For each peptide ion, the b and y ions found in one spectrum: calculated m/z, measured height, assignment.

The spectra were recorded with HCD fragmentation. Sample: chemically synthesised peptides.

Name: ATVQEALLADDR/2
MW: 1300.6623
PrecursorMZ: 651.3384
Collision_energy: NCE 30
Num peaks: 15
173.092 24 b2
175.119 11 y1
290.146 38 y2
400.219 15 b4
405.173 16 y3
476.210 55 y4
515.762 12 y9++
529.262 11 b5
589.294 61 y5
600.299 12 b6
702.378 56 y6
773.415 75 y7
902.458 100 y8
1030.516 65 y9
1129.585 18 y10

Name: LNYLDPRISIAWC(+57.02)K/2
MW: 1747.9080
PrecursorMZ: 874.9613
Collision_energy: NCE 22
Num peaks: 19
147.113 5 y1
228.134 7 b2
307.143 16 y2
391.198 11 b3
493.223 9 y3
564.260 7 y4
565.811 41 y9++
619.309 73 b5
721.893 5 b12++
761.398 11 y12++
801.909 5 b13++
818.419 5 y13++
1072.579 2 b9
1130.614 100 y9
1185.663 7 b10
1245.641 7 y10
1256.700 11 b11
1442.779 16 b12
1602.810 5 b13

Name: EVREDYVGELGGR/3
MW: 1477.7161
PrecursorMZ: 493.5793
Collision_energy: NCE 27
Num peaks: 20
175.119 2 y1
201.627 3 y4++
232.140 2 y2
289.162 38 y3
294.659 2 y6++
344.193 3 y7++
385.219 2 b3
396.680 3 b6++
402.246 35 y4
446.214 1 b7++
531.289 12 y5
539.246 1 b9++
588.310 100 y6
625.810 2 y11++
629.289 18 b5
687.378 7 y7
792.352 68 b6
891.421 14 b7
948.442 8 b8
1077.485 10 b9

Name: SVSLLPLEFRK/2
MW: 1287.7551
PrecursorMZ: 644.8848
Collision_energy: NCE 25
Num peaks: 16
187.108 12 b2
274.140 11 b3
387.224 26 b4
395.235 7 y6++
450.282 4 y3
451.777 6 y7++
500.308 14 b5
508.319 4 y8++
551.835 30 y9++
579.325 2 y4
601.369 1 y10++
692.409 2 y5
789.462 100 y6
902.546 14 y7
1015.630 3 y8
1102.662 11 y9